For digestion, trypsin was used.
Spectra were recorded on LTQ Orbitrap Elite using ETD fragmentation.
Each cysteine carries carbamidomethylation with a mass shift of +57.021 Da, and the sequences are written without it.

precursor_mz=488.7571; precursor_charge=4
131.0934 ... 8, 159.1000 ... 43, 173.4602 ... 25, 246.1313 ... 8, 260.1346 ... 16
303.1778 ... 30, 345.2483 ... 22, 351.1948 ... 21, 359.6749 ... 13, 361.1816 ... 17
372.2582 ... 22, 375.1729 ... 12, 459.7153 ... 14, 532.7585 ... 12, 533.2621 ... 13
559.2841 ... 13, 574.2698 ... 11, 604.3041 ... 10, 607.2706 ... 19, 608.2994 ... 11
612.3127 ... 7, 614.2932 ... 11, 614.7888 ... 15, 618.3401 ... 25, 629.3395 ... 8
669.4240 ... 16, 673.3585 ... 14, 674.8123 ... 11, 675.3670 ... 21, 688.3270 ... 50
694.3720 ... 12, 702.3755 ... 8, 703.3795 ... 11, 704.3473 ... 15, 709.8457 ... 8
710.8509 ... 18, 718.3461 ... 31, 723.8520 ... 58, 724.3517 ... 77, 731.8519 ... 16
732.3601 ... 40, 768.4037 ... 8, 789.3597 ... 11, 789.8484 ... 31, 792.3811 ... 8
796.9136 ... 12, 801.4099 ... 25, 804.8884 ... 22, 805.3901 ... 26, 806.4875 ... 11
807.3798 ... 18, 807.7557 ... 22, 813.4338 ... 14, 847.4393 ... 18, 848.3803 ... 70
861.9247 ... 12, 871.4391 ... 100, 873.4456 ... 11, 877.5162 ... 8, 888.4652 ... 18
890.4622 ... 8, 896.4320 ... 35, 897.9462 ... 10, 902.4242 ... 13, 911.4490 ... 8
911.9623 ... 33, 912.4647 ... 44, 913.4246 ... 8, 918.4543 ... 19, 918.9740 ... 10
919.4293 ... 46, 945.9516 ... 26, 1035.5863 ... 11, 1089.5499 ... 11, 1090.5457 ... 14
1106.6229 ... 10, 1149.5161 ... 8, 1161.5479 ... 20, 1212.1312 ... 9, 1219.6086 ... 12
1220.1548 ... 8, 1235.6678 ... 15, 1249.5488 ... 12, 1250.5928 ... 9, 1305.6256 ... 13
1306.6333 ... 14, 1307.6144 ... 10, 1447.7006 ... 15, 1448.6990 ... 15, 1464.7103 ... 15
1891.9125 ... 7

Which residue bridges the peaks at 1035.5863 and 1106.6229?
They sit 71.0366 apart, and that matches alanine (A) (residue mass 71.0371).

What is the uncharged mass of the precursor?
1950.999 Da. Working: subtract the proton mass 1.00728 from the m/z, then multiply by 4.

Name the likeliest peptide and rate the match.
TLLQPVHATGAENDKTEK
Confidence: 99%

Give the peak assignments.
z1+ = 131.0934, z2+ = 260.1346, z3+ = 361.1816, z5+ = 604.3041, z6+ = 718.3461, z6++ = 359.6749, z8++ = 459.7153, z11++ = 574.2698, z15++ = 804.8884, z17+++ = 612.3127, c3+ = 345.2483, c6+ = 669.4240, c7+ = 806.4875, c8+ = 877.5162, c10+ = 1035.5863, c11+ = 1106.6229, c12+ = 1235.6678, c12++ = 618.3401, c13++ = 675.3670, c15++ = 796.9136, c16++ = 847.4393, c17++ = 911.9623, z8+H+ = 919.4293, z15++ M+1 = 805.3901, c17++ M+1 = 912.4647

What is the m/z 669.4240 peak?
m/z 669.4240 corresponds to c6+, i.e. the first 6 residues (TLLQPV), charge 1+.

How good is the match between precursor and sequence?
The expected m/z is 488.7575, making the error -0.9 ppm.

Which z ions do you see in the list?
z1, z2, z3, z5, z6, z8, z11, z15 and z17.

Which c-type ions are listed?
c3, c6, c7, c8, c10, c11, c12, c13, c15, c16 and c17.